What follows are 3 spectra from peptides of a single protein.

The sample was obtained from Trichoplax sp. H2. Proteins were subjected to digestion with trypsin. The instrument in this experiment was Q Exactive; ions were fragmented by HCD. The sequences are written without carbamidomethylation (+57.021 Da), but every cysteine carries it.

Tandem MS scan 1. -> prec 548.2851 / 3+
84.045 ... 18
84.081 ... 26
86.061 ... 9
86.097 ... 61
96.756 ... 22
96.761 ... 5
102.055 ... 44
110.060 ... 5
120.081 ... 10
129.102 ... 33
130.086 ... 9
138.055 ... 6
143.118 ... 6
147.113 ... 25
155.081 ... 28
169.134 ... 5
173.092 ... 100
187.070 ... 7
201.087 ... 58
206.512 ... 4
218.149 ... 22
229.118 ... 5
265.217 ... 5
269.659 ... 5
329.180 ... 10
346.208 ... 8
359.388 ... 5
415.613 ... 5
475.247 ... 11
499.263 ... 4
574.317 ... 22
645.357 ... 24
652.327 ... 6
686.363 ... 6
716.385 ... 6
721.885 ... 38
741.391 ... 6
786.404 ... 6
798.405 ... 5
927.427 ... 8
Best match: AEAARIEGEAAVEQAK
Match confidence: 0.99
Also possible: none in contention
Fragment assignments: 147.113 = y1 | 218.149 = y2 | 346.208 = y3 | 475.247 = y4 | 574.317 = y5 | 645.357 = y6 | 716.385 = y7 | 686.363 = y13++ | 721.885 = y14++ | 786.404 = y15++ | 201.087 = b2 | 499.263 = b5 | 741.391 = b7 | 798.405 = b8 | 129.102 = y1-H2O | 130.086 = y1-NH3 | 329.180 = y3-NH3 | 173.092 = a2 | 187.070 = internal EG | 229.118 = internal VE | 84.045 = immonium E-H2O | 84.081 = immonium K-NH3 | 86.097 = immonium L/I | 102.055 = immonium E

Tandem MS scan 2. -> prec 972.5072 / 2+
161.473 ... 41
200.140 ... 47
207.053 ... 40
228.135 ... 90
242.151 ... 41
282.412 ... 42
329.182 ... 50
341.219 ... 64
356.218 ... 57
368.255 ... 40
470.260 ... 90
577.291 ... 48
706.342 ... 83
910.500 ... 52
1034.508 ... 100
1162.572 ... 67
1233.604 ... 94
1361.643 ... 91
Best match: NLLELQAQSAAVESSGQAK
Match confidence: 0.99
Also possible: none in contention
Fragment assignments: 577.291 = y6 | 706.342 = y7 | 1034.508 = y11 | 1162.572 = y12 | 1233.604 = y13 | 228.135 = b2 | 341.219 = b3 | 470.260 = b4 | 910.500 = b8 | 329.182 = y3-NH3 | 200.140 = a2 | 242.151 = internal LQ | 356.218 = internal LLE

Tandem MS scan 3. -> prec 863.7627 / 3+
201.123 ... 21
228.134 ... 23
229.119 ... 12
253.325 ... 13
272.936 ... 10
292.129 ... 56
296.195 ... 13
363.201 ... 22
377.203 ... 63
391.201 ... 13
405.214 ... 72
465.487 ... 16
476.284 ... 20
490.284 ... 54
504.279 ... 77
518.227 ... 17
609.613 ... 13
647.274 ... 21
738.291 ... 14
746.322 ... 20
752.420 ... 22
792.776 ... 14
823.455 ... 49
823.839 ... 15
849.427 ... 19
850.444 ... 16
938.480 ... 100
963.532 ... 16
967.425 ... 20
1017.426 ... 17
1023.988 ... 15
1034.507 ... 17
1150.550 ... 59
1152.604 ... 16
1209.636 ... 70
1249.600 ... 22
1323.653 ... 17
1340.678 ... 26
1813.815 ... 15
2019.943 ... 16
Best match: VGAYLPGAYEEVMGTLDAYVLTEK
Match confidence: 0.99
Also possible: none in contention
Fragment assignments: 377.203 = y3 | 490.284 = y4 | 752.420 = y6 | 823.455 = y7 | 938.480 = y8 | 1152.604 = y10 | 1209.636 = y11 | 1340.678 = y12 | 849.427 = y15++ | 228.134 = b3 | 391.201 = b4 | 504.279 = b5 | 1150.550 = b11 | 1249.600 = b12 | 1323.653 = y12-NH3 | 1034.507 = y19-H2O++ | 363.201 = a4 | 476.284 = a5 | 201.123 = internal EV-CO | 229.119 = internal EV | 292.129 = internal GAY | 405.214 = internal GAYL | 518.227 = internal PGAYE

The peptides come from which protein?
Major vault protein (TRIADDRAFT_64160, B3S4E2, Trichoplax adhaerens).

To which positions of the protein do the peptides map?
VGAYLPGAYEEVMGTLDAYVLTEK (210-233), NLLELQAQSAAVESSGQAK (699-717), AEAARIEGEAAVEQAK (724-739).

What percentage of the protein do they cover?
59 of 856 residues; coverage 7%.